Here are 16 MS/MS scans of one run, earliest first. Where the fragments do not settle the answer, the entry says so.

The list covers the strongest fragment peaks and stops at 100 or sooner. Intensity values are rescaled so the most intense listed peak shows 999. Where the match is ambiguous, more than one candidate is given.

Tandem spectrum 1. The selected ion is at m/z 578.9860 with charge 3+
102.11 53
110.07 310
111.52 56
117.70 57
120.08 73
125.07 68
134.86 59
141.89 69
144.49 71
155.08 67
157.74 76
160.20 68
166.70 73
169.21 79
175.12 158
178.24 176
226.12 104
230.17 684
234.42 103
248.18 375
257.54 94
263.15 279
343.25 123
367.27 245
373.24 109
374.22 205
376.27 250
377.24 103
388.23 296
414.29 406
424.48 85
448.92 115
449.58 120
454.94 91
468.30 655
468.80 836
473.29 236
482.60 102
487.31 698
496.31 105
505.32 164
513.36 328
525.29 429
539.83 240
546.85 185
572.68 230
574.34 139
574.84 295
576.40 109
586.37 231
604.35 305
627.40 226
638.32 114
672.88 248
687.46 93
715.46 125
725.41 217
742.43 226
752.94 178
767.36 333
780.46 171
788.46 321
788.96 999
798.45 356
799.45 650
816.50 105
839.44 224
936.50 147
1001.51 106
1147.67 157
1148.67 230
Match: (tmt)-LAVNN(deam)GPNSLHGGVR - 0.90
Backbone bonds with an ion: 11 of 14 | Neutral mass: 1733.936 Da | Stretches of unproven order: S9-L10, G12-V14
Fragment matches:
175.12,y1 +R
388.23,y4 +GGV
525.29,y5 +H
263.15,y5²⁺
725.41,y7 +SL
839.44,y8 +N
936.50,y9 +P
343.25,b1 +(tmt)-L
414.29,b2 +A
513.36,b3 +V
627.40,b4 +N
742.43,b5 +N(deam)
799.45,b6 +G
110.07,H immonium
230.17,intact tag

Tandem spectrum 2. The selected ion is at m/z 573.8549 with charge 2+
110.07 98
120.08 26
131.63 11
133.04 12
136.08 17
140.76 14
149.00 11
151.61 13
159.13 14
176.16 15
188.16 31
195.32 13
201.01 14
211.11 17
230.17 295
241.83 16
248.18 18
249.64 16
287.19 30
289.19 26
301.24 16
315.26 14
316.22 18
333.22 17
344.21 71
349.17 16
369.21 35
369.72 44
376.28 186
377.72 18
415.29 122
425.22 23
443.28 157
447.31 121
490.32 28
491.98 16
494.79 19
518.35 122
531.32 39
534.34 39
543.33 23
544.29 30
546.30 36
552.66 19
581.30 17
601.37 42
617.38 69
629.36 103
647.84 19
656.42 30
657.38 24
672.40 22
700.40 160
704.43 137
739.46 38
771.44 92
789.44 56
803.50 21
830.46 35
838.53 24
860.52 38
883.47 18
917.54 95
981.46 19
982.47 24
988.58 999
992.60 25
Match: (tmt)-GGVWAAK(tmt) - 0.99
Backbone bonds with an ion: 6 of 6 | Neutral mass: 1145.695 Da | Stretches of unproven order: none
Fragment matches:
376.28,y1 +K(tmt)
447.31,y2 +A
518.35,y3 +A
704.43,y4 +W
803.50,y5 +V
860.52,y6 +G
287.19,b1 +(tmt)-G
344.21,b2 +G
443.28,b3 +V
629.36,b4 +W
700.40,b5 +A
771.44,b6 +A
316.22,a2
415.29,a3
601.37,a4
672.40,a5
230.17,intact tag

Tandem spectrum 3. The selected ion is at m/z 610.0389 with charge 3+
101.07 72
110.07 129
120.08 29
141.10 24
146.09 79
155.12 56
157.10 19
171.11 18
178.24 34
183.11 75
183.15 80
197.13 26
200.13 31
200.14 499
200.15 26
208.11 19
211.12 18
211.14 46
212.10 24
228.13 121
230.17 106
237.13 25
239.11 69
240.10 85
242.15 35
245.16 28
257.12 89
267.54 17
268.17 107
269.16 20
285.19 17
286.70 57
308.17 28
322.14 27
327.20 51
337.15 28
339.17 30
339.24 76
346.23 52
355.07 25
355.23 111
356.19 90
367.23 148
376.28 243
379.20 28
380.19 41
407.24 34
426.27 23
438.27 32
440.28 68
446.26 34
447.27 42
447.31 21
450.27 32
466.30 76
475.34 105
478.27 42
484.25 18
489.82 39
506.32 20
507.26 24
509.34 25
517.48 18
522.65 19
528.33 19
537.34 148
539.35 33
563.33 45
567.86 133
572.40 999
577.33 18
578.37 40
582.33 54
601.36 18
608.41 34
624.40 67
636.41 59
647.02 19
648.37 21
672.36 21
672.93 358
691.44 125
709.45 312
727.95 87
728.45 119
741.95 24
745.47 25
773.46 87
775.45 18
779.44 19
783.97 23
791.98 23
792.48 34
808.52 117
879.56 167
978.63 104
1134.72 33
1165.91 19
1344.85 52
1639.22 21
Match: NIQQPLGVVAVHPVK(tmt) - 0.99
Backbone bonds with an ion: 13 of 14 | Neutral mass: 1827.095 Da | Stretches of unproven order: N1-I2
Fragment matches:
376.28,y1 +K(tmt)
475.34,y2 +V
572.40,y3 +P
286.70,y3²⁺
709.45,y4 +H
355.23,y4²⁺
808.52,y5 +V
879.56,y6 +A
440.28,y6²⁺
978.63,y7 +V
489.82,y7²⁺
539.35,y8²⁺ +V
1134.72,y9 +G
567.86,y9²⁺
624.40,y10²⁺ +L
1344.85,y11 +P
672.93,y11²⁺
228.13,b2 +NI
356.19,b3 +Q
484.25,b4 +Q
691.44,y4-H2O
728.45,y12-NH3²⁺
792.48,y13-NH3²⁺
339.17,b3-NH3
200.14,a2
157.10,int. GV
171.11,int. LG
183.15,int. PL-CO
197.13,int. PV
211.14,int. PL
237.13,int. VH
242.15,int. IQ
257.12,int. QQ
268.17,int. PLG
308.17,int. AVH
327.20,int. GVVA
367.23,int. PLGV
407.24,int. VAVH
466.30,int. PLGVV
537.34,int. PLGVVA
101.07,Q immonium
110.07,H immonium
230.17,intact tag

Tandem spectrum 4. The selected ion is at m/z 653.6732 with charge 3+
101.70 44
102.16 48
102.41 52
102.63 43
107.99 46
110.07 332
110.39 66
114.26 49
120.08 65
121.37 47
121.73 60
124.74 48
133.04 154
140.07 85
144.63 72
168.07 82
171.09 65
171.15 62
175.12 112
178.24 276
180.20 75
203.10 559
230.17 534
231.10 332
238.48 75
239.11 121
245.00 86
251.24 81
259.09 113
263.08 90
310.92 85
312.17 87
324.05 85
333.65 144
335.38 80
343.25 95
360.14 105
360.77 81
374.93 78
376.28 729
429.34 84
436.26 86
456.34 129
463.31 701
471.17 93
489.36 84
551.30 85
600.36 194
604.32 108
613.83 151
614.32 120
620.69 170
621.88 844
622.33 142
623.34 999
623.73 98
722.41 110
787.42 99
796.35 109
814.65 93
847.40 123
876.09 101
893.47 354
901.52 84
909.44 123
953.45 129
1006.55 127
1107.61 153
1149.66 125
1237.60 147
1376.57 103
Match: TEEEIIHTLGNVC(cam)SK(tmt) - 0.99
Backbone bonds with an ion: 9 of 14 | Neutral mass: 1957.998 Da | Stretches of unproven order: T1-E2, E4-H7, G10-N11
Fragment matches:
376.28,y1 +K(tmt)
463.31,y2 +S
623.34,y3 +C(cam)
312.17,y3²⁺
722.41,y4 +V
893.47,y6 +GN
1006.55,y7 +L
1107.61,y8 +T
231.10,b2 +TE
360.14,b3 +E
1237.60,b11
613.83,y9-H2O²⁺
614.32,y9-NH3²⁺
471.17,b4-H2O
203.10,a2
239.11,int. HT
259.09,int. EE
110.07,H immonium
133.04,C(cam) immonium
230.17,intact tag

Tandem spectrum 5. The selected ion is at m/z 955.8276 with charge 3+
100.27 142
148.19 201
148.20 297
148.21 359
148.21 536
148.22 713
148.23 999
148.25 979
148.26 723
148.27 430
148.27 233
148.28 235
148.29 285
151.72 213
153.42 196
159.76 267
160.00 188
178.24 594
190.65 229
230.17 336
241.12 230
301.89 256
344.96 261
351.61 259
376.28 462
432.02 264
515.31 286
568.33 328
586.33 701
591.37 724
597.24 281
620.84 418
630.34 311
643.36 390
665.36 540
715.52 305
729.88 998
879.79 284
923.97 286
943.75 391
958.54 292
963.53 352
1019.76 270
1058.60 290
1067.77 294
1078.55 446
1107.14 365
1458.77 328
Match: (tmt)-RAELVC(cam)VNSAEISEN(deam)GSDLSQK(tmt) - 0.65; none of these - 0.35
Neutral mass: 2864.461 Da
Fragment matches:
376.28,y1 +K(tmt)
591.37,y3 +SQ
963.53,y7
1078.55,y8 +N(deam)
958.54,b6
586.33,b8²⁺ +VN
665.36,b10²⁺ +SA
1458.77,b11 +E
729.88,b11²⁺
568.33,b3-H2O
620.84,b9-H2O²⁺
230.17,intact tag

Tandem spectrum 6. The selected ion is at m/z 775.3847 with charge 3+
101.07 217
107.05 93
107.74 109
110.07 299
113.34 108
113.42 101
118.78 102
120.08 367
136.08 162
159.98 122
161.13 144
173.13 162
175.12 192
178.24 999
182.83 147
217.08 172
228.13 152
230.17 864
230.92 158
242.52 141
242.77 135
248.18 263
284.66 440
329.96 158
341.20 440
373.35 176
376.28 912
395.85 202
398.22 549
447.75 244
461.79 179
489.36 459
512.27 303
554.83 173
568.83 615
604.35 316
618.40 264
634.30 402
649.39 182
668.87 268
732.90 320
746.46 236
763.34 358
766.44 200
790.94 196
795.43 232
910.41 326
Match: (tmt)-SHNLNVEYNIFEGLEC(cam)R as its M+1 isotope - 0.99
Backbone bonds with an ion: 9 of 16 | Neutral mass: 2323.132 Da (M+1 peak) | Stretches of unproven order: S1-N3, Y8-I10, G13-C16
Fragment matches:
175.12,y1 +R
634.30,y5
763.34,y6 +E
910.41,y7 +F
284.66,b3²⁺ +(tmt)-SHN
341.20,b4²⁺ +L
795.43,b5 +N
398.22,b5²⁺
447.75,b6²⁺ +V
512.27,b7²⁺ +E
110.07,H immonium
120.08,F immonium
136.08,Y immonium
230.17,intact tag

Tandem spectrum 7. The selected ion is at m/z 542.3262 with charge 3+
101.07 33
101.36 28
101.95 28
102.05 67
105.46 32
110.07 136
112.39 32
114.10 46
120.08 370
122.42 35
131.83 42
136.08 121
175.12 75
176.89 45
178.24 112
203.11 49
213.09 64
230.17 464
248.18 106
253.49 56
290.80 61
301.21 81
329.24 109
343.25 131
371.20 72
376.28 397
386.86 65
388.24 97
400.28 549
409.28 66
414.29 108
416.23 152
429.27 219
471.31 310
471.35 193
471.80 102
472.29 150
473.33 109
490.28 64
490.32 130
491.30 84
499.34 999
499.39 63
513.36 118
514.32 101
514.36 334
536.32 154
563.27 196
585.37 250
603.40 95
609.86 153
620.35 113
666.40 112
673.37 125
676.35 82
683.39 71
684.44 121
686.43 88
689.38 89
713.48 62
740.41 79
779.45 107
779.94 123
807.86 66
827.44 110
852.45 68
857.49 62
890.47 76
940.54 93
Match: (tmt)-LQPDGSLVISPLR as its M+1 isotope - 0.99
Backbone bonds with an ion: 9 of 12 | Neutral mass: 1623.957 Da (M+1 peak) | Stretches of unproven order: P3-D4, S10-L12
Fragment matches:
175.12,y1 +R
472.29,y4 +SPL
585.37,y5 +I
684.44,y6 +V
343.25,b1 +(tmt)-L
471.31,b2 +Q
683.39,b4 +PD
740.41,b5 +G
827.44,b6 +S
940.54,b7 +L
536.32,precursor-NH3³⁺
101.07,Q immonium
230.17,intact tag

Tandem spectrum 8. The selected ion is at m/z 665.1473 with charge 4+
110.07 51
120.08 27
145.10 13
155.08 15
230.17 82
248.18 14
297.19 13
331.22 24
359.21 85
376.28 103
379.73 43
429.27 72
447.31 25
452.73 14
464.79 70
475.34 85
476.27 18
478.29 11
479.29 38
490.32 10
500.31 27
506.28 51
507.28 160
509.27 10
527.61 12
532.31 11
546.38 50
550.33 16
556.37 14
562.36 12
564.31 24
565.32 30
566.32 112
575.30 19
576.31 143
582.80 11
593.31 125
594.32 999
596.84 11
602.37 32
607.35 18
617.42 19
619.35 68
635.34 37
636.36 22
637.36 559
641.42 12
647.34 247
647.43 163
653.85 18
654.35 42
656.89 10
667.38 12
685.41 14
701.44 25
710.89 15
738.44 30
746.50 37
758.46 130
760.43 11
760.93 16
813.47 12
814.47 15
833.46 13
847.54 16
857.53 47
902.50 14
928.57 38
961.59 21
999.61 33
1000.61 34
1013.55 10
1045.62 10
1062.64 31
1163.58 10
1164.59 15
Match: (tmt)-LTGTVGVAAVTAGPGLTNTVTAVK(tmt) as its M+1 isotope - 0.99
Backbone bonds with an ion: 14 of 23 | Neutral mass: 2656.560 Da (M+1 peak) | Stretches of unproven order: L1-T4, V10-L16
Fragment matches:
376.28,y1 +K(tmt)
475.34,y2 +V
546.38,y3 +A
647.43,y4 +T
746.50,y5 +V
847.54,y6 +T
961.59,y7 +N
1062.64,y8 +T
602.37,b4
701.44,b5 +V
758.46,b6 +G
857.53,b7 +V
928.57,b8 +A
999.61,b9 +A
656.89,y11-NH3²⁺
230.17,intact tag
1000.61,b9 isotope

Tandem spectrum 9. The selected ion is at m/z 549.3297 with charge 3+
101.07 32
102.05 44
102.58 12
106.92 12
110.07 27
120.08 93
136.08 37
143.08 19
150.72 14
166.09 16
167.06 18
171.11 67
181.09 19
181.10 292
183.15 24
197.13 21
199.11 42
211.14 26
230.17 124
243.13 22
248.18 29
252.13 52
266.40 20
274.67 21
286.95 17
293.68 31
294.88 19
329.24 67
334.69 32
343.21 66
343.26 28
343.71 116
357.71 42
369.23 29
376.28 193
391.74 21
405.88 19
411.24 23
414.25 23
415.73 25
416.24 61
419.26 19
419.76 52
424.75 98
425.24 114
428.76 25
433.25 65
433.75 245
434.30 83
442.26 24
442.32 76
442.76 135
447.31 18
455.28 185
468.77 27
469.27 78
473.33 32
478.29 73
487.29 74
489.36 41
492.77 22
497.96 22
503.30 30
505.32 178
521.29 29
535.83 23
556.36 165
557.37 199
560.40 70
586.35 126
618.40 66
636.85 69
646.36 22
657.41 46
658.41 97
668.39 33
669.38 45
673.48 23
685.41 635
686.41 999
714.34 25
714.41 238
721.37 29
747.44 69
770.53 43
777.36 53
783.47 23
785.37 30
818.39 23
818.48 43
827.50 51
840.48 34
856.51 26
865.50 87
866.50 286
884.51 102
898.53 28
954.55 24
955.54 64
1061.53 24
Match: (tmt)-WAVQLAELEK(tmt) as its M+1 isotope - 0.99
Backbone bonds with an ion: 8 of 9 | Neutral mass: 1644.967 Da (M+1 peak) | Stretches of unproven order: W1-A2
Fragment matches:
376.28,y1 +K(tmt)
505.32,y2 +E
618.40,y3 +L
747.44,y4 +E
818.48,y5 +A
487.29,b2 +(tmt)-WA
586.35,b3 +V
714.41,b4 +Q
827.50,b5 +L
898.53,b6 +A
469.27,b2-H2O
101.07,Q immonium
102.05,E immonium
230.17,intact tag

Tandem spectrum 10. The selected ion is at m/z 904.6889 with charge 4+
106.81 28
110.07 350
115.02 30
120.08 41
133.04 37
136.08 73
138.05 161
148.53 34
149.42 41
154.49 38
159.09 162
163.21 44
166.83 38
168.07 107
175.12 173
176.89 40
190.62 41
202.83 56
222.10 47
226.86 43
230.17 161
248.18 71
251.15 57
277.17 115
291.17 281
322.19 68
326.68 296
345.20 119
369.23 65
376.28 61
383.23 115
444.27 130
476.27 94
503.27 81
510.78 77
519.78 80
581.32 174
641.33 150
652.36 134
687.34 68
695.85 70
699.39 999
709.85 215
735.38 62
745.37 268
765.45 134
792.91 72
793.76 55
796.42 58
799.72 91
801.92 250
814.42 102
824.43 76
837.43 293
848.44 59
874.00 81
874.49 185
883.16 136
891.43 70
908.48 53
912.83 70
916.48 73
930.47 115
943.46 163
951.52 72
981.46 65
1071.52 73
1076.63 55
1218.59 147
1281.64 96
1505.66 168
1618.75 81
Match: (tmt)-DVHALWSNEHALAWHLGDDFQEDPVAWAR as its M+1 isotope - 0.99
Backbone bonds with an ion: 22 of 28 | Neutral mass: 3614.726 Da (M+1 peak) | Stretches of unproven order: N8-E9, G17-D19, P24-V25, A26-A28
Fragment matches:
175.12,y1 +R
503.27,y4 +AWA
699.39,y6 +PV
814.42,y7 +D
943.46,y8 +E
1071.52,y9 +Q
1218.59,y10 +F
1505.66,y13 +GDD
1618.75,y14 +L
345.20,b1 +(tmt)-D
444.27,b2 +V
581.32,b3 +H
291.17,b3²⁺
652.36,b4 +A
326.68,b4²⁺
765.45,b5 +L
383.23,b5²⁺
951.52,b6 +W
476.27,b6²⁺
519.78,b7²⁺ +S
1281.64,b9 +NE
641.33,b9²⁺
709.85,b10²⁺ +H
745.37,b11²⁺ +A
801.92,b12²⁺ +L
837.43,b13²⁺ +A
930.47,b14²⁺ +W
799.72,b19³⁺
891.43,b21³⁺ +FQ
796.42,y7-H2O
510.78,b7-H2O²⁺
792.91,b12-H2O²⁺
251.15,int. HL
322.19,int. HAL
110.07,H immonium
120.08,F immonium
159.09,W immonium
230.17,intact tag

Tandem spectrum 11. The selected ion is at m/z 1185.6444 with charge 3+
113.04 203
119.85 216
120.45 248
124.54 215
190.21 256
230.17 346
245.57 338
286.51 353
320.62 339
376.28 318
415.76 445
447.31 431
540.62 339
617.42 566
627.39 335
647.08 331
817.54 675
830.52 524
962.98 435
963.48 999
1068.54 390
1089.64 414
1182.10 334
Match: (tmt)-K(tmt)QDSTAPSSTSSSSDPILDFNISLAVAK(tmt) as its M+1 isotope - 0.90
Backbone bonds with an ion: 8 of 27 | Neutral mass: 3553.911 Da (M+1 peak) | Stretches of unproven order: K1-D3, S4-A6, P7-D15, P16-D19, F20-I22, S23-L24, A25-V26
Fragment matches:
376.28,y1 +K(tmt)
447.31,y2 +A
617.42,y4 +AV
817.54,y6 +SL
830.52,b3 +(tmt)-K(tmt)QD
415.76,b3²⁺
1089.64,b6 +STA
962.98,b15²⁺
1182.10,b19²⁺
230.17,intact tag
963.48,b15²⁺ isotope

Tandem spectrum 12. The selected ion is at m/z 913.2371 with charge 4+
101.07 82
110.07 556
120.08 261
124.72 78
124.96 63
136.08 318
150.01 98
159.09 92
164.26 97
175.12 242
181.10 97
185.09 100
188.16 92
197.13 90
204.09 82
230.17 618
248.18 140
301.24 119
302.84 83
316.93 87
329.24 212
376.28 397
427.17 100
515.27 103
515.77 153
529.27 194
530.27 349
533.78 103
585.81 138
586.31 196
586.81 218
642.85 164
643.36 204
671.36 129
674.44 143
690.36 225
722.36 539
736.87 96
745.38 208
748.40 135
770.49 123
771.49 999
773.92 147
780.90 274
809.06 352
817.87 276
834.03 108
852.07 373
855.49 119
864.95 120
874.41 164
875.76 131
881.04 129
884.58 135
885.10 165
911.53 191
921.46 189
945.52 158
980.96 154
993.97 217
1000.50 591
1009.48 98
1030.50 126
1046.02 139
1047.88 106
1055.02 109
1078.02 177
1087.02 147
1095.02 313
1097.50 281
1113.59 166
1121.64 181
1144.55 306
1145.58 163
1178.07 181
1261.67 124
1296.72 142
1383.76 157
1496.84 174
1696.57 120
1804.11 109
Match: (tmt)-SQSSN(deam)DTFPTAMHIAAAVEVHEVLLPGLQK(tmt) - 0.65; (tmt)-SQ(deam)SSNDTFPTAMHIAAAVEVHEVLLPGLQK(tmt) - 0.30
Same sequence; the site is what is uncertain.
Neutral mass: 3648.919 Da
Fragment matches, assuming the first:
376.28,y1 +K(tmt)
674.44,y4 +GLQ
771.49,y5 +P
884.58,y6 +L
1097.50,b8
817.87,b13²⁺
874.41,b14²⁺ +I
980.96,b17²⁺ +AAA
1030.50,b18²⁺ +V
1095.02,b19²⁺ +E
1144.55,b20²⁺ +V
809.06,b21³⁺ +H
852.07,b22³⁺ +E
885.10,b23³⁺ +V
515.27,b3-NH3
101.07,Q immonium
110.07,H immonium
120.08,F immonium
230.17,intact tag

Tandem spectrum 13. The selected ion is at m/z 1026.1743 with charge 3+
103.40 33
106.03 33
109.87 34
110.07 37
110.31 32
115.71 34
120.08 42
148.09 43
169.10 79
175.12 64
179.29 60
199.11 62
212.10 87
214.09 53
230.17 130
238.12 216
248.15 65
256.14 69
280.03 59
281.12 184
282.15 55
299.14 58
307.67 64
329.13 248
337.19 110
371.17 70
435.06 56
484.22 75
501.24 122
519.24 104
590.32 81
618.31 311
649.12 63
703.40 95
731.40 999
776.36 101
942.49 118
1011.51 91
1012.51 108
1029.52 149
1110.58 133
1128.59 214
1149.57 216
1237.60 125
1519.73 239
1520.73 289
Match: (tmt)-EC(cam)VLPNSVPAC(cam)VPWSPYLFQPNDR as its M+2 isotope - 0.90
Backbone bonds with an ion: 11 of 23 | Neutral mass: 3075.501 Da (M+2 peak) | Stretches of unproven order: E1-C2, P5-N6, P9-V12, P13-S15, P16-L18, F19-Q20, P21-D23
Fragment matches:
175.12,y1 +R
501.24,y4 +PND
776.36,y6 +FQ
1149.57,y9 +PYL
1519.73,y12 +PWS
519.24,b2 +(tmt)-EC(cam)
618.31,b3 +V
731.40,b4 +L
942.49,b6 +PN
1029.52,b7 +S
1128.59,b8 +V
484.22,y4-NH3
1011.51,b7-H2O
1110.58,b8-H2O
590.32,a3
703.40,a4
169.10,int. PA
212.10,int. PN
281.12,int. PNS-H2O
299.14,int. PNS
329.13,int. PAC(cam)
371.17,int. PWS
120.08,F immonium
230.17,intact tag
1012.51,b7-H2O isotope
1520.73,y12 isotope

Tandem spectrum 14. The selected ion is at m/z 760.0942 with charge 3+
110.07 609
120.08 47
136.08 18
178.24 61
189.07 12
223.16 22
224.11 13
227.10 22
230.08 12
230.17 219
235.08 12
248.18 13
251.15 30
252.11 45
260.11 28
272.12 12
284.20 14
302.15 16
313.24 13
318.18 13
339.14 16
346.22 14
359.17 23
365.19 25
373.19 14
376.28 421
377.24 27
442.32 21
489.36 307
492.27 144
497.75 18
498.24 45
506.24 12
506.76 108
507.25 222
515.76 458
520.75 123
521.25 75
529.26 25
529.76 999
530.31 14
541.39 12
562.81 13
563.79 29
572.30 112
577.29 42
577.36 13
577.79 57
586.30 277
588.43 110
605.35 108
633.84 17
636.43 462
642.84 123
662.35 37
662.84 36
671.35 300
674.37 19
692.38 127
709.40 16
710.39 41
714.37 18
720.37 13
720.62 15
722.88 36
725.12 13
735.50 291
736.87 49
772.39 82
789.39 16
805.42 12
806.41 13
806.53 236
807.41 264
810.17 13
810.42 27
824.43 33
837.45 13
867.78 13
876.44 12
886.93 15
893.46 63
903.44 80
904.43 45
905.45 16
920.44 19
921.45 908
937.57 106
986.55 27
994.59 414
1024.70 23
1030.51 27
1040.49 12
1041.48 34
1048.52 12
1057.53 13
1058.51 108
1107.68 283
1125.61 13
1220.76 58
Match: (tmt)-FDLSN(deam)NHLLGMAVFLK(tmt) - 0.98
Backbone bonds with an ion: 15 of 15 | Neutral mass: 2277.261 Da | Stretches of unproven order: none
Fragment matches:
376.28,y1 +K(tmt)
489.36,y2 +L
636.43,y3 +F
735.50,y4 +V
806.53,y5 +A
937.57,y6 +M
994.59,y7 +G
1107.68,y8 +L
1220.76,y9 +L
377.24,b1 +(tmt)-F
492.27,b2 +D
605.35,b3 +L
692.38,b4 +S
807.41,b5 +N(deam)
921.45,b6 +N
1058.51,b7 +H
529.76,b7²⁺
586.30,b8²⁺ +L
642.84,b9²⁺ +L
671.35,b10²⁺ +G
736.87,b11²⁺ +M
772.39,b12²⁺ +A
674.37,b4-H2O
789.39,b5-H2O
903.44,b6-H2O
904.43,b6-NH3
1041.48,b7-NH3
520.75,b7-H2O²⁺
521.25,b7-NH3²⁺
577.29,b8-H2O²⁺
577.79,b8-NH3²⁺
633.84,b9-H2O²⁺
662.35,b10-H2O²⁺
662.84,b10-NH3²⁺
577.36,a3
893.46,a6
1030.51,a7
189.07,int. GM
223.16,int. HL-CO
224.11,int. NH-CO
230.08,int. N(deam)N
251.15,int. HL
252.11,int. NH
260.11,int. GMA
284.20,int. LLG
302.15,int. LGM
318.18,int. AVF
359.17,int. GMAV
365.19,int. NHL
373.19,int. LGMA
110.07,H immonium
120.08,F immonium
230.17,intact tag

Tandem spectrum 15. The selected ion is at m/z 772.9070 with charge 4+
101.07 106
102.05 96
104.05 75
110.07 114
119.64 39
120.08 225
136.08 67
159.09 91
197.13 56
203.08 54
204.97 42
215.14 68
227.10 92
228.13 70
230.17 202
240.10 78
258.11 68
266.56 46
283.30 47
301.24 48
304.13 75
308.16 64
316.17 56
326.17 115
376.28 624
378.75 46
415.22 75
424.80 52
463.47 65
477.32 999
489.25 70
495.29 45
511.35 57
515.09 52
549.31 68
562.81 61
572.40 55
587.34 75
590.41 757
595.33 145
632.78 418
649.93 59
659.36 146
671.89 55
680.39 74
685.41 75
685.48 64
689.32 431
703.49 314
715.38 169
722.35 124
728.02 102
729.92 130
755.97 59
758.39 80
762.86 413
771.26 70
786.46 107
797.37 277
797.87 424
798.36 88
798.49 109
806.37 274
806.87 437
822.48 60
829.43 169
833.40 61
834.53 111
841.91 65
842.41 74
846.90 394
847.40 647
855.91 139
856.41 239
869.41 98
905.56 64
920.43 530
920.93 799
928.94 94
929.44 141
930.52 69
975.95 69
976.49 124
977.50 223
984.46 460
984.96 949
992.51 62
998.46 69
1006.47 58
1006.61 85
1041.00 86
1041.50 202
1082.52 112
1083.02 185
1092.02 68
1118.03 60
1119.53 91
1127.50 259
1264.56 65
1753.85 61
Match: (tmt)-VMYMDEEHLFSVEQITAMLLTK(tmt) as its M+2 isotope - 0.99
Backbone bonds with an ion: 16 of 21 | Neutral mass: 3087.599 Da (M+2 peak) | Stretches of unproven order: V1-D5, T16-A17
Fragment matches:
376.28,y1 +K(tmt)
477.32,y2 +T
590.41,y3 +L
703.49,y4 +L
834.53,y5 +M
1006.61,y7 +TA
869.41,b5
998.46,b6 +E
1127.50,b7 +E
1264.56,b8 +H
632.78,b8²⁺
689.32,b9²⁺ +L
762.86,b10²⁺ +F
806.37,b11²⁺ +S
855.91,b12²⁺ +V
920.43,b13²⁺ +E
984.46,b14²⁺ +Q
1041.00,b15²⁺ +I
572.40,y3-H2O
685.48,y4-H2O
680.39,y10-NH3²⁺
729.92,y11-NH3²⁺
797.37,b11-H2O²⁺
846.90,b12-H2O²⁺
975.95,b14-NH3²⁺
1082.52,b16-H2O²⁺
1118.03,b17-H2O²⁺
301.24,a1
197.13,int. IT-H2O
203.08,int. AM
215.14,int. IT
240.10,int. EQ-H2O
258.11,int. EQ
304.13,int. TAM
316.17,int. AML
101.07,Q immonium
102.05,E immonium
104.05,M immonium
110.07,H immonium
120.08,F immonium
136.08,Y immonium
230.17,intact tag
797.87,b11-H2O²⁺ isotope
806.87,b11²⁺ isotope
847.40,b12-H2O²⁺ isotope
856.41,b12²⁺ isotope
920.93,b13²⁺ isotope
984.96,b14²⁺ isotope
1041.50,b15²⁺ isotope
1083.02,b16-H2O²⁺ isotope

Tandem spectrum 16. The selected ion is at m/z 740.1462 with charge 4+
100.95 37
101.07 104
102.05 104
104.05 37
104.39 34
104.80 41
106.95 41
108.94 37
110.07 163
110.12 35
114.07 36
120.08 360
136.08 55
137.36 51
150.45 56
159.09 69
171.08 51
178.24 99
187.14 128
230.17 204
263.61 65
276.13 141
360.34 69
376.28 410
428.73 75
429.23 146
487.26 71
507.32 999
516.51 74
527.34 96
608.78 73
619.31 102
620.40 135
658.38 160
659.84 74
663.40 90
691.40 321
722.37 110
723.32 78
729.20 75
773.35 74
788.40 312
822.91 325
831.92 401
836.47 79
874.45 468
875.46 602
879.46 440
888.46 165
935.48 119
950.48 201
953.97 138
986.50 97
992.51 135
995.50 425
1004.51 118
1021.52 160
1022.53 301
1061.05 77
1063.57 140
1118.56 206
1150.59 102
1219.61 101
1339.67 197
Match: (tmt)-QNSYVEIFEHVSLMTLDTIMK(tmt) as its M+1 isotope - 0.99
Backbone bonds with an ion: 14 of 20 | Neutral mass: 2956.556 Da (M+1 peak) | Stretches of unproven order: Q1-Y4, V5-E6, F8-E9, H10-V11
Fragment matches:
376.28,y1 +K(tmt)
507.32,y2 +M
620.40,y3 +I
836.47,y5 +DT
722.37,b4
950.48,b6 +VE
1063.57,b7 +I
1339.67,b9 +FE
788.40,b11²⁺ +HV
831.92,b12²⁺ +S
888.46,b13²⁺ +L
953.97,b14²⁺ +M
1004.51,b15²⁺ +T
1061.05,b16²⁺ +L
1118.56,b17²⁺ +D
822.91,b12-H2O²⁺
879.46,b13-H2O²⁺
995.50,b15-H2O²⁺
101.07,Q immonium
102.05,E immonium
104.05,M immonium
110.07,H immonium
120.08,F immonium
136.08,Y immonium
230.17,intact tag

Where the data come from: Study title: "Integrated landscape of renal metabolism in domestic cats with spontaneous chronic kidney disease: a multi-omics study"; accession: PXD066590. Sample organism: Felis catus. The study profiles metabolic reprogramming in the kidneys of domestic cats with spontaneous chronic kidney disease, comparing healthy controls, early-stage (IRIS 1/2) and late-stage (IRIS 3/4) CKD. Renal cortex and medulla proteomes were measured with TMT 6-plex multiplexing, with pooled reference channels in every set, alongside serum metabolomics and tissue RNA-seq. Experimental condition: material: kidney medulla. Protease for the digest: trypsin. Instrument of acquisition: Orbitrap Fusion Lumos.